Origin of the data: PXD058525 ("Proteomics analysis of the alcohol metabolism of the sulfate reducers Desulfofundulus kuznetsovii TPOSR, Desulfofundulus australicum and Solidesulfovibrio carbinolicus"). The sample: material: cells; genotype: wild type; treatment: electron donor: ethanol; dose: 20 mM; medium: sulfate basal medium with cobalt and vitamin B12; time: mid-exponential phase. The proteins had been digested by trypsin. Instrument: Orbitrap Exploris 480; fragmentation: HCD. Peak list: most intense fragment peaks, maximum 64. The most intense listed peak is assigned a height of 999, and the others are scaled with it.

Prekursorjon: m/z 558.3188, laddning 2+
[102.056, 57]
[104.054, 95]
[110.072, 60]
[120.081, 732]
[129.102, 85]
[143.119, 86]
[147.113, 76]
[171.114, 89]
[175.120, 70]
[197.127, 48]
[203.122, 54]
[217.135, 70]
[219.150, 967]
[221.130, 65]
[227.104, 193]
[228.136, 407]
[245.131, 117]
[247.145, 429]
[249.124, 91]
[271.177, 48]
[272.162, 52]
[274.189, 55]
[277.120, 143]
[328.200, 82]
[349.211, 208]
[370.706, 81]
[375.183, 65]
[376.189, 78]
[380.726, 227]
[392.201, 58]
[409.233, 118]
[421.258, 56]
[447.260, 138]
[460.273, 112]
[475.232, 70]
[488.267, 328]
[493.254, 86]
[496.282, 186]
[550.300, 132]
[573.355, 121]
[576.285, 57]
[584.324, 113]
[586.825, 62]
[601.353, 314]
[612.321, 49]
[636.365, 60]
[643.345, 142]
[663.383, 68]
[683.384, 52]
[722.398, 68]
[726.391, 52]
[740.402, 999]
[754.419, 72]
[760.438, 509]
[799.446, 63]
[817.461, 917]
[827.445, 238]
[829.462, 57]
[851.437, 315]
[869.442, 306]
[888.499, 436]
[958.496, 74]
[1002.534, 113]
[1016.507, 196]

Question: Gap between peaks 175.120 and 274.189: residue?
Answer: A residue mass of 99.068, that of valine (V), matches the observed gap of 99.069.

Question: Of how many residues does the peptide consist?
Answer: Number of residues: 11.

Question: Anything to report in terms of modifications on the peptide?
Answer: No, none to report.

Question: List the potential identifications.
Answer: GGLAGPLEFVR
Confidence: 99%

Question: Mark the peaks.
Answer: imm(E) at 102.056; imm(F) at 120.081; y1 at 175.120; b3 at 228.136; y2 at 274.189; y6^2 at 380.726; y7^2 at 409.233; y3 at 421.258; y4 at 550.300; y5 at 663.383; y6 at 760.438; y7-H2O at 799.446; y7 at 817.461; y8 at 888.499
Apparently also in the isolation window: VFEPFFTTK [z=2] - y1 at 147.113; b2 at 247.145; y3 at 349.211; b3 at 376.189; y4 at 496.282; y5 at 643.345; y6 at 740.402; y7 at 869.442; y8 at 1016.507